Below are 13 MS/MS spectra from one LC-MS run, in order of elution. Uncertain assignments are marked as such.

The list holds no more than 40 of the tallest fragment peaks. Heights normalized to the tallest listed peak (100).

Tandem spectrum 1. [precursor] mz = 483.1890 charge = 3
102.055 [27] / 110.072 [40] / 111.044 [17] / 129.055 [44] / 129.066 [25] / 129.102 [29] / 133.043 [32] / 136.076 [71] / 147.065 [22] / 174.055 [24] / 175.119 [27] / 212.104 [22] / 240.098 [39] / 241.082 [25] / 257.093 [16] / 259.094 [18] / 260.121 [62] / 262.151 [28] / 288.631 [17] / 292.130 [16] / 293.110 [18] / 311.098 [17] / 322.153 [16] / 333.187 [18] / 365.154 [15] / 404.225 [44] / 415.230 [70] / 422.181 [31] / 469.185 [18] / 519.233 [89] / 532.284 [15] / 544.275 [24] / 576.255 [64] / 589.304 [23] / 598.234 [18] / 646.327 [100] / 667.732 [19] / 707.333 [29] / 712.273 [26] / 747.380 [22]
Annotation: y1 +R at 175.119, y2 +S at 262.151, y3 +C[Carbamidomethyl] at 422.181, y4 +P at 519.233, y4(2+) at 260.121, y5 +G at 576.255, y5(2+) at 288.631, y11(2+) at 667.732, b6 at 712.273, immonium E at 102.055, immonium H at 110.072, immonium C(cam) at 133.043
Best match: LC[Carbamidomethyl]HEGDC[Carbamidomethyl]GPC[Carbamidomethyl]SR
Match probability: 0.99
Protein: Transcriptional repressor NF-X1 (NFX1, Q12986) | Residues: 644-655 | Organism: Homo sapiens | Order not fixed by the main ion series: C2-D6

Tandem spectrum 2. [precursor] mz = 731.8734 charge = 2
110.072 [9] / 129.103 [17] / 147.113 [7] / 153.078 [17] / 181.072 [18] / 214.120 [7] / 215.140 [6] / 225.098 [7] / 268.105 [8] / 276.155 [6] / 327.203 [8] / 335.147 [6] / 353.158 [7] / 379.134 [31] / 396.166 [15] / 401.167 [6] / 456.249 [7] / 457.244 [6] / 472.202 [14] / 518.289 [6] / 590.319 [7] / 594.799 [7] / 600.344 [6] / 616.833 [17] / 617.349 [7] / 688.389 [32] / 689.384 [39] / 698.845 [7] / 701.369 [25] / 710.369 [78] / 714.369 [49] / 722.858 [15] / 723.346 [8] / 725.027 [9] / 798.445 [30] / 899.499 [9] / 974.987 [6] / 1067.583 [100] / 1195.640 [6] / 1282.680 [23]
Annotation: y5 at 600.344, y7 +PT at 798.445, y8 +T at 899.499, y10 +PA at 1067.583, y11 +Q at 1195.640, y12 +S at 1282.680, b1 +[Carbamyl]-H at 181.072, b2 +S at 268.105, b3 +Q at 396.166, b3-NH3 at 379.134, a1 at 153.078, parent-H2O(2+) at 722.858, parent-NH3(2+) at 723.346, immonium H at 110.072
Best match: [Carbamyl]-HSQPATPTPLQSR
Match probability: 0.99
Protein: PDZ and LIM domain protein 7 (PDLIM7, Q9NR12) | Residues: 246-258 | Organism: Homo sapiens | Order not fixed by the main ion series: P4-A5, P7-T8, P9-R13

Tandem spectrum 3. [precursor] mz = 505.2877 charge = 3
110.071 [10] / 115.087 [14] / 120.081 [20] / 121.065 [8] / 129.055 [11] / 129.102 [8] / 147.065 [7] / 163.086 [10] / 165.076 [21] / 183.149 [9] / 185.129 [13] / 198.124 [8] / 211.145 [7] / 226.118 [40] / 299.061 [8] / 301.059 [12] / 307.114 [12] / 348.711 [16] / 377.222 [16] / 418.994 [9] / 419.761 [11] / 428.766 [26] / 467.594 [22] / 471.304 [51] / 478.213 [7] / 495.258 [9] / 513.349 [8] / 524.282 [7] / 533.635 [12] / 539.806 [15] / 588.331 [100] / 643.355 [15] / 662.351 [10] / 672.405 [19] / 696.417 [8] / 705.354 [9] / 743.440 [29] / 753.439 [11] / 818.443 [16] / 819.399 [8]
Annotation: y4 at 471.304, y6 +PQ at 696.417, y6(2+) at 348.711, y7 +G at 753.439, y7(2+) at 377.222, y10(2+) +PEV at 539.806, y11(2+) +P at 588.331, y13(3+) +PQ at 467.594, b2 +LP at 211.145, b6 at 662.351, b8 +VG at 818.443, y1-H2O at 129.102, y12-H2O(2+) at 643.355, a2 at 183.149, PQ-CO internal at 198.124, PQ internal at 226.118
Best match: LPQPPEVGPQPARK
Match probability: 0.99
Protein: RNA-binding protein 33 (RBM33, Q96EV2) | Residues: 1010-1023 | Organism: Homo sapiens | Order not fixed by the main ion series: P5-E6, P9-Q10, P11-K14

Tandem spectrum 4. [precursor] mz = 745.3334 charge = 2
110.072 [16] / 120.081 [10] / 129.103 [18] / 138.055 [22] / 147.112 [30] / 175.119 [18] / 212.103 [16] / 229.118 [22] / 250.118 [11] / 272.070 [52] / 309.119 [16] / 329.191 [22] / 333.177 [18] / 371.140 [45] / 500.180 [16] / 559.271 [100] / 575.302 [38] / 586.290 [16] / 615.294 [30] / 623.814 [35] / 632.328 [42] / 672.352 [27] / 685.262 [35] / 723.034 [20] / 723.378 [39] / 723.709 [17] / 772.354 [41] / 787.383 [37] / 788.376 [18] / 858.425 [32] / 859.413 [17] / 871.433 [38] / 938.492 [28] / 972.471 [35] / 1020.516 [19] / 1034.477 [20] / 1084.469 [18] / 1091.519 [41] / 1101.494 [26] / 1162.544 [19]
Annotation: y1 +K at 147.112, y3 +GE at 333.177, y5 +PE at 559.271, y6 +L at 672.352, y7 +D at 787.383, y8 +A at 858.425, y9 +N at 972.471, y10 +E at 1101.494, y1-H2O at 129.103, y10-NH3 at 1084.469, b2-NH3 at 272.070, b3-NH3 at 371.140, b4-NH3 at 500.180, b6-NH3 at 685.262, VE internal at 229.118
Best match: QC[Carbamidomethyl]VENADLPEGEK picked at isotope +1
Match probability: 0.75
Also possible: Q[Deamidated]C[Carbamidomethyl]VENADLPEGEK, probability 0.15
Deamidation and a 13C precursor both add about 1 Da.
Protein: 26S proteasome non-ATPase regulatory subunit 1 (PSMD1, Q99460) | Residues: 111-123 | Organism: Homo sapiens

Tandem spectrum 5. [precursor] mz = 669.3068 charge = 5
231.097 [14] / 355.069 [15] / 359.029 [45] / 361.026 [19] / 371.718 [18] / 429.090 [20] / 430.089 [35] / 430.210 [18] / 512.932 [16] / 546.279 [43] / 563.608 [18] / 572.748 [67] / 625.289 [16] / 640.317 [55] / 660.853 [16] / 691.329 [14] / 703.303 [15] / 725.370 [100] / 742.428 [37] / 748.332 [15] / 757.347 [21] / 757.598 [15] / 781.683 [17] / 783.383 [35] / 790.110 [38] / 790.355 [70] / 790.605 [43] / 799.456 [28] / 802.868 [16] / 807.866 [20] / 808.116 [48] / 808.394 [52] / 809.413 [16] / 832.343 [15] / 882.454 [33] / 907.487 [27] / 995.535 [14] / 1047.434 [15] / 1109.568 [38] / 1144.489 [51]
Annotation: y5 at 703.303, y6 +E at 832.343, y8 +SQ at 1047.434, y9 +P at 1144.489, y9(2+) at 572.748
Best match: LAMEQQWLHGHPHMHGGHLPSQEDYYSR picked at isotope +1
Match probability: 0.35
Also possible: LAMEQ[Deamidated]QWLHGHPHMHGGHLPSQEDYYSR, probability 0.15; LAMEQQ[Deamidated]WLHGHPHMHGGHLPSQEDYYSR, probability 0.15

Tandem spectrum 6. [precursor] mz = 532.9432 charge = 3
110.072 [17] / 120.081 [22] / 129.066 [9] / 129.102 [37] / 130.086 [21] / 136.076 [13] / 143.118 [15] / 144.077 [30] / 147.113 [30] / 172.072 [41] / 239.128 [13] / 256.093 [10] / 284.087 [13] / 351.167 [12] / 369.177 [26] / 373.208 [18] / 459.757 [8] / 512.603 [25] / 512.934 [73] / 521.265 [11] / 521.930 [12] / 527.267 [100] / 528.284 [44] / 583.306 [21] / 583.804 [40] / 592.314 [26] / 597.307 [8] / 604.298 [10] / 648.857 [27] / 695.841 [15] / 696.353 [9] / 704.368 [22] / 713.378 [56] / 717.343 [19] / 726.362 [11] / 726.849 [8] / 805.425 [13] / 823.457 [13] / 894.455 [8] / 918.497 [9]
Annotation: y1 +K at 147.113, y3 +PE at 373.208, y6 +FRE at 805.425, y7 +L at 918.497, y7(2+) at 459.757, y8(2+) +H at 528.284, y9(2+) +Q at 592.314, y10(2+) +I at 648.857, y11(2+) +E at 713.378, b1 +[Carbamyl]-Q at 172.072, y1-H2O at 129.102, y1-NH3 at 130.086, y9-H2O(2+) at 583.306, y9-NH3(2+) at 583.804, y11-H2O(2+) at 704.368, b2-NH3 at 284.087, b9-NH3(2+) at 604.298, b11-NH3(2+) at 717.343, a1 at 144.077, parent-NH3(3+) at 527.267, immonium H at 110.072, immonium F at 120.081
Best match: [Carbamyl]-QEIQHLFREPEK
Match probability: 0.99
Protein: Dolichyl-diphosphooligosaccharide--protein glycosyltransferase subunit 2 (RPN2, P04844) | Residues: 524-535 | Organism: Homo sapiens | Order not fixed by the main ion series: F7-E9, P10-E11

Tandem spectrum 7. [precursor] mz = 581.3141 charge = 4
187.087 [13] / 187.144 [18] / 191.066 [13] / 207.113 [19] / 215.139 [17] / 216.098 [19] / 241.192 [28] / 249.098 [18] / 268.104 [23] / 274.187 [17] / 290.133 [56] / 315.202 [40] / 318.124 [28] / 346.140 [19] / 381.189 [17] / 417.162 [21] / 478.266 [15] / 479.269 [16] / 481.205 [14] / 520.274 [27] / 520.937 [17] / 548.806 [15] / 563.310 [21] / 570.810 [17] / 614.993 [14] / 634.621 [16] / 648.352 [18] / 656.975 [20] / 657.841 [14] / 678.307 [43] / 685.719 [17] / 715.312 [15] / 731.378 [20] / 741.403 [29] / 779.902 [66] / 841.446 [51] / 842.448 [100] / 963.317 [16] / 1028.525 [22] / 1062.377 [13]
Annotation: y2 +VR at 274.187, y12(2+) at 657.841, y13(2+) +F at 731.378, y14(2+) +P at 779.902, y14(3+) at 520.274, y17(3+) +GVK at 614.993, y19(3+) +LV at 685.719, y20(4+) +H at 548.806, b2 +[Carbamyl]-SH at 268.104, b3 +L at 381.189
Best match: [Carbamyl]-SHLVGVKPFEADRANVVGEVR
Match probability: 0.90
Protein: Protein transport protein Sec16A (SEC16A, O15027) | Residues: 616-636 | Organism: Homo sapiens | Order not fixed by the main ion series: G5-K7, E10-E19, V20-R21

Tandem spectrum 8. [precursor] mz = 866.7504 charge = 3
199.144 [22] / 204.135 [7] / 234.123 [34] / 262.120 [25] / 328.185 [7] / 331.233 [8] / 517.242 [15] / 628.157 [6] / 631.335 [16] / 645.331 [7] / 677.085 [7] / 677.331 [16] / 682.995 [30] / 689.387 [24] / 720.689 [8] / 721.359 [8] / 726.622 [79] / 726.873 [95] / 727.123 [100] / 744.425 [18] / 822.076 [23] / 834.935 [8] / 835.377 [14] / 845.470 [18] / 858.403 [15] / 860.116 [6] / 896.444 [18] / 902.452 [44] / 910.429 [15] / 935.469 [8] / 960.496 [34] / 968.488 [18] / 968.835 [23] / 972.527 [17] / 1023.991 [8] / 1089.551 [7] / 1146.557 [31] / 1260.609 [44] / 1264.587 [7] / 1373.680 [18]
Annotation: y3 +AIK at 331.233, y6 +EQT at 689.387, y8 +GV at 845.470, y9 +D at 960.496, y10 +E at 1089.551, y11 +G at 1146.557, y12 +N at 1260.609, y13 +L at 1373.680, b2 +NF at 262.120, b7 at 677.331, b5-H2O at 517.242, a2 at 234.123
Best match: NFSSVAASSGNTTLNGEDGVEQTAIK picked at isotope +1
Match probability: 0.90
Protein: Zinc finger MIZ domain-containing protein 1 (ZMIZ1, Q9ULJ6) | Residues: 712-737 | Organism: Homo sapiens | Order not fixed by the main ion series: N1-F2, S3-A7, S8-T13, G19-V20, E21-T23, A24-K26

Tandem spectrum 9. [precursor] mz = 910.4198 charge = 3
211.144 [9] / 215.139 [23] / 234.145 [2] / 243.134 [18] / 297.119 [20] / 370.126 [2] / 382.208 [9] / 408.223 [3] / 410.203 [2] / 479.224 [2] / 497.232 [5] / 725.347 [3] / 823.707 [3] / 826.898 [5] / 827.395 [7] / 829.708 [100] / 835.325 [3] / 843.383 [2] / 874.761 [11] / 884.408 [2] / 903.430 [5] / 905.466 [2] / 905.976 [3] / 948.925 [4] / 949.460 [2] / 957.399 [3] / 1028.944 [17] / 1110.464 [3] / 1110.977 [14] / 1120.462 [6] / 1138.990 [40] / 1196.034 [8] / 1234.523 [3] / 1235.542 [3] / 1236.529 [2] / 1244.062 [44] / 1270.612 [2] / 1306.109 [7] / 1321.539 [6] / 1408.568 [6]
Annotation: y3 +FNK at 408.223, y6 +STE at 725.347, y14(2+) at 826.898, y15(2+) +D at 884.408, y16(2+) +E at 948.925, y17(2+) +C[Carbamidomethyl] at 1028.944, y18(2+) +Y at 1110.464, y19(2+) +G at 1138.990, y21(2+) +PL at 1244.062, y21(3+) at 829.708, b2 +IE at 243.134, y8-H2O at 949.460, y21-NH3(2+) at 1235.542, a2 at 215.139, PL internal at 211.144, y14(2+)+i at 827.395
Best match: IEPLGYC[Carbamidomethyl]EDAESNRQLESTEFNK
Match probability: 0.90
Protein: PHD finger protein 3 (PHF3, Q92576) | Residues: 396-418 | Organism: Homo sapiens | Order not fixed by the main ion series: I1-E2, P3-L4, A10-E17, S18-E20, F21-K23

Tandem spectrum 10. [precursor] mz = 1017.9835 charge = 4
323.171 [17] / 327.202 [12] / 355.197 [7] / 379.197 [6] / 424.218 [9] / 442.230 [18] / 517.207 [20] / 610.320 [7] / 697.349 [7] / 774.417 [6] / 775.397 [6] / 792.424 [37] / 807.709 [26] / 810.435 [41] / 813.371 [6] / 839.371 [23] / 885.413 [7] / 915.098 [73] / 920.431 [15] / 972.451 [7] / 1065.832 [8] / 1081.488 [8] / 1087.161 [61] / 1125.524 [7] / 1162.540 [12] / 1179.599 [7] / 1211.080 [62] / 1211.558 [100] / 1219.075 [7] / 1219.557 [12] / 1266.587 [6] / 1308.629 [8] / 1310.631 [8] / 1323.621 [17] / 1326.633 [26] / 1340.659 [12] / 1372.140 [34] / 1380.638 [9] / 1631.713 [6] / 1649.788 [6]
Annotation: y8 at 972.451, y12 at 1340.659, y22(2+) at 1162.540, y23(3+) +P at 807.709, y25(2+) +PQ at 1323.621, y26(2+) +P at 1372.140, y26(3+) at 915.098, y31(3+) at 1087.161, b4 at 355.197, b5 +S at 442.230, b7 +PA at 610.320, b8 +S at 697.349, b9 +I at 810.435, b13 at 1179.599, b14 +M[Oxidation] at 1326.633, y24-NH3(2+) at 1266.587, b5-H2O at 424.218, b9-H2O at 792.424, b14-H2O at 1308.629, a4 at 327.202, PPQ internal at 323.171, PGSQM[Oxidation] internal at 517.207
Best match: SGPISPASIPGSQM[Oxidation]PPQPPGSQSESSSHPALSQSPMPQER
Match probability: 0.90
Protein: AT-rich interactive domain-containing protein 1B (ARID1B, Q8NFD5) | Residues: 821-860 | Organism: Homo sapiens | Order not fixed by the main ion series: S1-I4, P6-A7, P10-Q13, P16-Q17, P19-H28, P29-S32, Q33-R40

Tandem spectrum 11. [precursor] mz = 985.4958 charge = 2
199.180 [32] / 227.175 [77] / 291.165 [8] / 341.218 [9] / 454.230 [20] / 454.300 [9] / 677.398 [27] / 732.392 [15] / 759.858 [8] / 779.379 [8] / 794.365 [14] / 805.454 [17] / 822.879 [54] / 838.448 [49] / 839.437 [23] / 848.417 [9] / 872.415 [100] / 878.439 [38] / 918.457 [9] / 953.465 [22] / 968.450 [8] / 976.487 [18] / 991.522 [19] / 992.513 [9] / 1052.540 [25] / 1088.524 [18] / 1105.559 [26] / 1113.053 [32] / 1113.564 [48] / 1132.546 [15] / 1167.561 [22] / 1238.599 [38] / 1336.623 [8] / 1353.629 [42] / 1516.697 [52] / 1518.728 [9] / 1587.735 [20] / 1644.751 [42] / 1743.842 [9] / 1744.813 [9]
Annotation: y3 +SGK at 291.165, y4 +Y at 454.230, y7 +IRD at 838.448, y8 +D at 953.465, y9 +V at 1052.540, y10 +D at 1167.561, y11 +A at 1238.599, y12 +D at 1353.629, y13 +Y at 1516.697, y14 +A at 1587.735, y14(2+) at 794.365, y15 +G at 1644.751, y15(2+) at 822.879, y16 +V at 1743.842, y16(2+) at 872.415, b2 +LL at 227.175, b5 +VGA at 454.300, b7 +YD at 732.392, b9 +AD at 918.457, b11 +VD at 1132.546, y12-NH3 at 1336.623, a2 at 199.180, parent-H2O(2+) at 976.487, LVGA internal at 341.218
Best match: LLVGAYDADVDIRDYSGK
Match probability: 0.99
Protein: Ankyrin repeat domain-containing protein SOWAHC (SOWAHC, Q53LP3) | Residues: 359-376 | Organism: Homo sapiens | Order not fixed by the main ion series: I12-D14, S16-K18

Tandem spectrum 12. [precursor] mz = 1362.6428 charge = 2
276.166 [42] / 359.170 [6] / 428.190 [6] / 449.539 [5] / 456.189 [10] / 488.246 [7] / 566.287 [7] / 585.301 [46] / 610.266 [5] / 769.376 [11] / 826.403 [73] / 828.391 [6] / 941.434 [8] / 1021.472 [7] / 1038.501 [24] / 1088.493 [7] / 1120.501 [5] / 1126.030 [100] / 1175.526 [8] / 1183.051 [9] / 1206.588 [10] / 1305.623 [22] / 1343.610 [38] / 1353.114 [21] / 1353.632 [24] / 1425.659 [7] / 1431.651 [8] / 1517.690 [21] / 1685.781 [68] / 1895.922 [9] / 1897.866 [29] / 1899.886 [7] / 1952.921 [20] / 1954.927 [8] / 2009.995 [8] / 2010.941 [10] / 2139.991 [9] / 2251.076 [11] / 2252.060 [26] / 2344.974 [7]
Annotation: y2 +TR at 276.166, y4 +PD at 488.246, y5 +P at 585.301, y7 +PS at 769.376, y8 +G at 826.403, y9 +D at 941.434, y10 +F at 1088.493, y11 +S at 1175.526, y13 +PA at 1343.610, y15 +SS at 1517.690, y17 +PA at 1685.781, y19 +PL at 1895.922, y20 +G at 1952.921, y21 +G at 2009.995, y24 +PGS at 2251.076, y24(2+) at 1126.030, y25(2+) +N at 1183.051, b4 at 359.170, b12 at 1038.501, b14 +PA at 1206.588, b21 at 1897.866, b22 +G at 1954.927, b5-NH3 at 456.189, b7-NH3 at 610.266, b12-NH3 at 1021.472, parent-H2O(2+) at 1353.114, parent-NH3(2+) at 1353.632
Best match: GGPFNPGSGGPLPASSPASFDGPSPPDTR picked at isotope +1
Match probability: 0.90
Protein: SH3 and multiple ankyrin repeat domains protein 1 (SHANK1, Q9Y566) | Residues: 951-979 | Organism: Homo sapiens | Order not fixed by the main ion series: G1-F4, P6-S8, P11-L12, P13-A14, P17-A18, P23-S24, P26-D27, T28-R29

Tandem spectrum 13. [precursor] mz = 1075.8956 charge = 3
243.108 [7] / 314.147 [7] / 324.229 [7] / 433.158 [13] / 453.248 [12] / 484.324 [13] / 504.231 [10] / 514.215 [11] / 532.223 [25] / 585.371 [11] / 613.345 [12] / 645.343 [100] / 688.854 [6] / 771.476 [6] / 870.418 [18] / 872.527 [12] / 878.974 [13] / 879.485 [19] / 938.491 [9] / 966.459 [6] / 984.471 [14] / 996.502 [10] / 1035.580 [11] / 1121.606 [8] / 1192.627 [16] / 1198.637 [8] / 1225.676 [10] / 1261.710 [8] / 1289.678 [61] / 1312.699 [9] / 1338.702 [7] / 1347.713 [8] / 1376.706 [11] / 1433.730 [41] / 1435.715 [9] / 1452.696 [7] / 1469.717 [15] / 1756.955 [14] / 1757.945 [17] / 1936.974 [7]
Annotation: y9 at 996.502, y11 +PV at 1192.627, y12 +P at 1289.678, y12(2+) at 645.343, y13 +S at 1376.706, y13(2+) at 688.854, y14 +G at 1433.730, y17 +PLI at 1756.955, y17(2+) at 878.974, y22(2+) at 1121.606, y26(2+) at 1347.713, b4 at 433.158, b5 +V at 532.223, b8 +PQI at 870.418, b9 +N at 984.471, b14 at 1469.717, b19 at 1936.974, y12-CH4SO at 1225.676, y12-CH4SO(2+) at 613.345, y26-H2O(2+) at 1338.702, b5-H2O at 514.215, b9-H2O at 966.459, b14-NH3 at 1452.696, a5 at 504.231, LPL internal at 324.229, PQIN internal at 453.248, y17+i at 1757.945
Best match: TSEDVPQINPSTSLPLIGSPPVTSSQVM[Oxidation]LSK
Match probability: 0.90
Protein: Zinc finger protein 280C (ZNF280C, Q8ND82) | Residues: 191-221 | Organism: Homo sapiens | Order not fixed by the main ion series: T1-D4, P6-I8, P10-L14, P15-I17, P21-V22, T23-K31

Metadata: Sample species: Homo sapiens. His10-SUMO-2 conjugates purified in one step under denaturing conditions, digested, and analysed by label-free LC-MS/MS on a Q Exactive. Recorded for this sample: strain: U2OS; extract: His10-SUMO-2 conjugate purification (denaturing). Proteolysis was carried out with trypsin. Precursor fragmentation: HCD.